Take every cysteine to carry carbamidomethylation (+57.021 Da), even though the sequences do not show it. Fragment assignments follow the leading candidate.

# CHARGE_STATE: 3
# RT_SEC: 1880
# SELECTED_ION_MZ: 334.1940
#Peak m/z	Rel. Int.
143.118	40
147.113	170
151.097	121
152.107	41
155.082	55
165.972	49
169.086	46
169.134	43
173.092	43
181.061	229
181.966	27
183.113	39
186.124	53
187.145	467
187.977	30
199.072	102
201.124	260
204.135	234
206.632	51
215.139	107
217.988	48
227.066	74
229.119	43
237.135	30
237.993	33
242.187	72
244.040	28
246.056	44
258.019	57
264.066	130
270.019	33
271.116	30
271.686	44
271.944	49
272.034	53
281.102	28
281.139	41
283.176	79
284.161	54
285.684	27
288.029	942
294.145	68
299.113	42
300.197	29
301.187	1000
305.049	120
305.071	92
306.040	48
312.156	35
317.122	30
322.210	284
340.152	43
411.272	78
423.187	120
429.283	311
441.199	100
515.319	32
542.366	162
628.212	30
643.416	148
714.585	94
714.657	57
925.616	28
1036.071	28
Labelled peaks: y3+ 301.187 | y4+ 429.283 | y6++ 322.210 | y2+ 204.135 | y1+ 147.113 | y5+ 542.366 | y6+ 643.416 | y3++ 151.097 | b4-H2O+ 441.199 | y3-H2O+ 283.176 | y4-H2O+ 411.272 | b2-H2O+ 227.066 | y3-NH3+ 284.161 | y2-H2O+ 186.124 | y4-NH3++ 206.632 | y5++ 271.686 | b3-H2O+ 340.152
Match: EDLTLKPGK
Reliability: very strong, 99%
Not ruled out: nothing close
Formula: C44H77N11O15; Precursor mass error: +0.1 ppm; Share of listed intensity explained: 42%; Backbone bonds with an ion: 6 of 8; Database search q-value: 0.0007; Order taken from the database: E1-L3

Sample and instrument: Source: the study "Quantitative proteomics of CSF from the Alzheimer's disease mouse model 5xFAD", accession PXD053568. Organism: Mus musculus. Sample details: material: cerebrospinal fluid. Digestion of the proteins employed trypsin. The measurements used Q Exactive HF as the mass spectrometer and HCD for fragmentation.